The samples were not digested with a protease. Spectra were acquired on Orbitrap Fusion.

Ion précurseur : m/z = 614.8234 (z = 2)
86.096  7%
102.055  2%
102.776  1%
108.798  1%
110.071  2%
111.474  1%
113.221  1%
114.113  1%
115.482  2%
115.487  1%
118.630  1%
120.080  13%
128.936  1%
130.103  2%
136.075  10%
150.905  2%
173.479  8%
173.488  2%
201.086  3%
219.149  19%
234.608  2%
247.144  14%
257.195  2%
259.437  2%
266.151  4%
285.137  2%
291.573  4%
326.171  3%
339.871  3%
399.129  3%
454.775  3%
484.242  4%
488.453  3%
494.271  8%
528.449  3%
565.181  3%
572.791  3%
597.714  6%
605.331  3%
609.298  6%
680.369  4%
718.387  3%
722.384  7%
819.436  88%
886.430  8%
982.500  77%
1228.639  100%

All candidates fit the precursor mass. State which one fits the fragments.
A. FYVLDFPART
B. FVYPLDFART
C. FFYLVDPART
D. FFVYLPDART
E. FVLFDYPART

B; FVYPLDFART.

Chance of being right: 99%
Peak labels: {"parent": 1228.639, "y7": 819.436, "y8": 982.500, "a2": 219.149, "b2": 247.144, "F immonium": 120.080, "Y immonium": 136.075, "y4": 494.271, "L/I immonium": 86.096, "y6": 722.384, "y5": 609.298, "PLD internal": 326.171, "y1-18": 102.055}